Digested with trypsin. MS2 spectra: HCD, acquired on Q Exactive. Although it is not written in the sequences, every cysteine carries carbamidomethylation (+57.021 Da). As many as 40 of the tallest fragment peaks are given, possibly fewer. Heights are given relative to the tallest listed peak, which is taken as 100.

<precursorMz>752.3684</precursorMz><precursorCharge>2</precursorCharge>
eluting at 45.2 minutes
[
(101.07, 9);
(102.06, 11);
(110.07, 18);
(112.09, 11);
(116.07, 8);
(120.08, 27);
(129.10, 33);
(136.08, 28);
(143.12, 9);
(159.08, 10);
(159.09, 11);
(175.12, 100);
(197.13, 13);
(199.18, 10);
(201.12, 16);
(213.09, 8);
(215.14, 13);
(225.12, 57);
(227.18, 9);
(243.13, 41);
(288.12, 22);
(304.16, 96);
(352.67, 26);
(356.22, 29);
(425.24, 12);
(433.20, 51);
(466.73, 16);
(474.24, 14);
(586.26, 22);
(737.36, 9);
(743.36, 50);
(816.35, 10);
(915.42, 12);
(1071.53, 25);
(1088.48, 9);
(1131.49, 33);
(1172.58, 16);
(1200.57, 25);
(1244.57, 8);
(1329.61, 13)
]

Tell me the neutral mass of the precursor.
1502.722 Da; that is (m/z − 1.00728) times 2.

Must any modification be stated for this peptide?
Yes, specifically acetylation on the N-terminus.

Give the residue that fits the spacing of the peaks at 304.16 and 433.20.
Gap 129.04: glutamate (E), residue mass 129.04.

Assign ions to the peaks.
175.12  y1
304.16  y2
433.20  y3
466.73  y7^2
243.13  b2
356.22  b3
1071.53  b9
1200.57  b10
1329.61  b11
816.35  y6-17
915.42  y7-17
1131.49  y9-17
1244.57  y10-17
225.12  b2-18
425.24  b4-18
102.06  a1
215.14  a2
1172.58  a10
743.36  precursor-18^2
199.18  internal LL-28
201.12  internal LS
227.18  internal LL
112.09  immonium R-17

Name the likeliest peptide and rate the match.
[Acetyl]-SLLSEVERDEER [0.99]